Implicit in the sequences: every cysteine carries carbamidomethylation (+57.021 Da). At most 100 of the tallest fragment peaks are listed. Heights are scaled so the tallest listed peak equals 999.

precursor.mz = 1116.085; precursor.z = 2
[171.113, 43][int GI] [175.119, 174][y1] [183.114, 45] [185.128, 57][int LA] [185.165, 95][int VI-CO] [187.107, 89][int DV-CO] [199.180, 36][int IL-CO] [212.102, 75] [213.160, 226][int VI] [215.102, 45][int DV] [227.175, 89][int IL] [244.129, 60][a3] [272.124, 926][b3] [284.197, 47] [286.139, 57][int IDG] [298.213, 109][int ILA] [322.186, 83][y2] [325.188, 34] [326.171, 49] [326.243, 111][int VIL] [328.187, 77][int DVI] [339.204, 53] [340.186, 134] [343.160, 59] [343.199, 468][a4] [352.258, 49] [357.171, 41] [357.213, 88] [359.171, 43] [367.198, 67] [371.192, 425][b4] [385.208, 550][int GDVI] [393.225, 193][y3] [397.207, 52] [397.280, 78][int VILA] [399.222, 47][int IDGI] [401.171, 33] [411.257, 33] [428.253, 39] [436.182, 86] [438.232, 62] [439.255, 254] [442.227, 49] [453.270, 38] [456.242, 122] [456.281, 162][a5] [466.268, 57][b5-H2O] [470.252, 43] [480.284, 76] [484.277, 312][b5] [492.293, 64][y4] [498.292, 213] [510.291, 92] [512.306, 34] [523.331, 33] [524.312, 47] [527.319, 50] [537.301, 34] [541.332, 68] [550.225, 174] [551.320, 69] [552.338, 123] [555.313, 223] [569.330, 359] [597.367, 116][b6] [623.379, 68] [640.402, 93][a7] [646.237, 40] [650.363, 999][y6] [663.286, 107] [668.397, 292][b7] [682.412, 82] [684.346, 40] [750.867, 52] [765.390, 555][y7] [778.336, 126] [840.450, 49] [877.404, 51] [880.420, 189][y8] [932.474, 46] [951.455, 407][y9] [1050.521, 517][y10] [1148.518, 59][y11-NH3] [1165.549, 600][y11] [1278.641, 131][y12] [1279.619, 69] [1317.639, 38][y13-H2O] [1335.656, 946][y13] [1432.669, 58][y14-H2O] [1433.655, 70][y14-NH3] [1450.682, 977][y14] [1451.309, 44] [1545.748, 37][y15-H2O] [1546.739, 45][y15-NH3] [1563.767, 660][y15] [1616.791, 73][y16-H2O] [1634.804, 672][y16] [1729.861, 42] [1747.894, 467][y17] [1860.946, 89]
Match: VGDVILAIDGIDVADDGTVAFR
Reliability: very high, 99%
Formula: C98H159N25O34; Monoisotopic mass: 2230.1481 Da; Intensity explained: 76%; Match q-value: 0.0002; Observed mass: 2230.155 Da; Residues whose order the peaks leave open: V1-D3, G17-T18

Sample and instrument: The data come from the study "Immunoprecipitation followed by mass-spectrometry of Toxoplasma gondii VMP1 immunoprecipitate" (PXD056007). The sample was prepared from Toxoplasma gondii RH. Conditions of this sample: strain: RH TIR1; material: tachyzoites grown in human foreskin fibroblasts; genotype: VMP1 auxin-inducible degron, HA-tagged; treatment: no auxin (IAA); time: 48 h post-infection; extract: anti-HA immunoprecipitate. Protein digestion was performed with trypsin. Spectra were recorded on Q Exactive HF using HCD fragmentation.